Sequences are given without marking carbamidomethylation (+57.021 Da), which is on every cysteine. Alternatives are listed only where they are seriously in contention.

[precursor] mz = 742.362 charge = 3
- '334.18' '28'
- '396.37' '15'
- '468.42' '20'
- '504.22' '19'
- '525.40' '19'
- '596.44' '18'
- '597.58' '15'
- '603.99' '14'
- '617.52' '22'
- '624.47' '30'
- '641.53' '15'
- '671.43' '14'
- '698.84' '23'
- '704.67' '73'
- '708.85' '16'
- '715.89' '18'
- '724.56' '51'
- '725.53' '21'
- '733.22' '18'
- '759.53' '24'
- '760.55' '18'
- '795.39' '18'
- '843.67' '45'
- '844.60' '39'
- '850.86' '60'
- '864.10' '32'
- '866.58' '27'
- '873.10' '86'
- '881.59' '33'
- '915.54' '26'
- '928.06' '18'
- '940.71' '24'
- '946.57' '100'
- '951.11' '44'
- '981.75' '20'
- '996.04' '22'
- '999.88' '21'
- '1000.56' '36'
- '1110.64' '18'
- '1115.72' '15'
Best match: SFVFGPCSVESFEQVEAVAK[+8.0142] (0.99)
Molecular formula: C94[13C]6H149N21[15N]2O32S
Theoretical neutral mass: 2224.0602 Da
Bonds covered: 11 of 19
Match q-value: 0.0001
From protein: DAHP synthetase-chorismate mutase (NWMN_1630, A0A0H3K927)
Residues: 120-139
Species: Staphylococcus aureus
Assignments: 334.18 (b3) | 396.37 (y4) | 525.40 (y5) | 617.52 (b6-H2O) | 624.47 (y6) | 715.89 (y13++) | 795.39 (b7) | 850.86 (b15++) | 873.10 (y16++) | 881.59 (y8) | 915.54 (b16++) | 946.57 (y17++) | 951.11 (b17++) | 996.04 (y18++) | 1000.56 (b18++) | 1110.64 (b10) | 1115.72 (y10)

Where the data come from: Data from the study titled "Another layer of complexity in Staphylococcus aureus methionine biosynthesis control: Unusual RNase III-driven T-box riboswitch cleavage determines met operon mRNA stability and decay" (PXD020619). Species of origin: Staphylococcus aureus subsp. aureus str. Newman. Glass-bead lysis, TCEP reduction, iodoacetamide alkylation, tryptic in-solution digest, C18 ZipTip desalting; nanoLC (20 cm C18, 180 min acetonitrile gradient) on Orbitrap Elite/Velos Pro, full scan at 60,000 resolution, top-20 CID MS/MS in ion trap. Sample details: strain: Newman; material: cells; medium: chemically defined medium without methionine; treatment: methionine addition after methionine deprivation; dose: 10 mM methionine. Proteolytic enzyme: trypsin. Expect fragment mass errors of up to 0.5 m/z.